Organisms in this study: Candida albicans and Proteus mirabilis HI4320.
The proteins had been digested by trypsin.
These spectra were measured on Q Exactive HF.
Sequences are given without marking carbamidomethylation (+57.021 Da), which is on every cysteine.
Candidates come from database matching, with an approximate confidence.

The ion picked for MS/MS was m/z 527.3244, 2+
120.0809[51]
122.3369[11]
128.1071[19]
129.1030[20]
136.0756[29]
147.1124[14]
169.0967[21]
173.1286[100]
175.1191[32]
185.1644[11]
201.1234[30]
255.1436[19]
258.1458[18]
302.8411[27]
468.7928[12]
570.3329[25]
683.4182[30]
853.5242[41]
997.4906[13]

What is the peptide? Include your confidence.
SIGLLQAVPR (almost certain)

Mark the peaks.
a2 = 173.1286, y8 = 853.5242, y1 = 175.1191, b7 = 683.4182, b2 = 201.1234, y5 = 570.3329, y2-NH3 = 255.1436, b3 = 258.1458

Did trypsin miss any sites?
Missed sites: 0.

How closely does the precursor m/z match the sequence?
We calculate m/z 527.3244, so the error is 0.0 ppm.

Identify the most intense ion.
m/z 173.1286 = a2; the first 2 residues (SI), charge 1+, minus CO.

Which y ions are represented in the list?
y1, y5 and y8.